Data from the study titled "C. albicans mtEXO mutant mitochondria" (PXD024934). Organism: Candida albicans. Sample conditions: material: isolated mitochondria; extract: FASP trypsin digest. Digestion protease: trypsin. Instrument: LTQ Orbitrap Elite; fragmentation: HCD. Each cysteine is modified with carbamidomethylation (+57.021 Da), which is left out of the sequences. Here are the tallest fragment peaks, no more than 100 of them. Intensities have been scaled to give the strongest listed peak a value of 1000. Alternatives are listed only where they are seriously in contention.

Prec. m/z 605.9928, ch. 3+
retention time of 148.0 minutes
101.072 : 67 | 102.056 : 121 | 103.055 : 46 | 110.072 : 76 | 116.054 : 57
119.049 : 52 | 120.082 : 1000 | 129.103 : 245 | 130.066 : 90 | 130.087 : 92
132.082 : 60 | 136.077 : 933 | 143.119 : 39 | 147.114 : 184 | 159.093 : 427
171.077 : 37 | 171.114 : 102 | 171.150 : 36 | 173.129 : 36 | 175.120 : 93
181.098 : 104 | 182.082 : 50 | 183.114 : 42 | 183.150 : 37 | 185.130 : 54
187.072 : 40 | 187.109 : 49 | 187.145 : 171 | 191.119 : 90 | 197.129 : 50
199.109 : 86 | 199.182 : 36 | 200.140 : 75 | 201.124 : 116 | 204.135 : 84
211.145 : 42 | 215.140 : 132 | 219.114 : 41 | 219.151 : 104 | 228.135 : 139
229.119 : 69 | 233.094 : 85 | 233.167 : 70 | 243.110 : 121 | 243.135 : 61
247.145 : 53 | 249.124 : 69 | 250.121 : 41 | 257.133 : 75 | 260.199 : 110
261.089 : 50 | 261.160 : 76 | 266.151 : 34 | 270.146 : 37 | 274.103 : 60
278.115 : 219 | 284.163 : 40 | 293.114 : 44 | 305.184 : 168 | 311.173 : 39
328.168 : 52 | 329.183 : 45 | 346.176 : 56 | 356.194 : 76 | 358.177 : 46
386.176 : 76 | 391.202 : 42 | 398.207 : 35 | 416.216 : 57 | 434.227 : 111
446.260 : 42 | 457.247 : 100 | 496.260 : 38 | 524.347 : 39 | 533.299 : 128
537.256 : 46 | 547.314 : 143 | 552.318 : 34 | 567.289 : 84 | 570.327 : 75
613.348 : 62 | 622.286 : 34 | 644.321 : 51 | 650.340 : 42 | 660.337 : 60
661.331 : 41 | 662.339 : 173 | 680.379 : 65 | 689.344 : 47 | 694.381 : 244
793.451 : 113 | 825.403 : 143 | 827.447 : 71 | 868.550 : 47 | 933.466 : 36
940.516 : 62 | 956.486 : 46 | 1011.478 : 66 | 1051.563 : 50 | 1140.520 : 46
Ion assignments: F immonium (120.082), Y immonium (136.077), y1-H2O+ (129.103), y6+ (694.381), b2+ (278.115), y1+ (147.114), y3+ (305.184), y5+ (547.314), E immonium (102.056), y7+ (793.451), y4+ (434.227), y1-NH3+ (130.087), y2+ (204.135), y8+ (940.516), b6-H2O+ (660.337), y4-H2O+ (416.216), internal PTF (346.176), internal PTF-H2O (328.168), b2-NH3+ (261.089), y2-NH3+ (187.109), internal NIT (329.183), b3+ (391.202), a2+ (250.121), internal SVP (284.163), internal NIT-H2O (311.173), internal SVP-H2O (266.151)
Call: YNITSVPTFVFLETGK (confidence 99%)
Mods: none | Elemental formula: C86H130N18O25 | Theoretical neutral mass: 1814.9455 Da | Mass error: +6.1 ppm | Matched intensity: 44% | Bonds covered: 10 of 15 | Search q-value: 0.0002 | Residues the ladder does not order: Y1-N2, T4-T8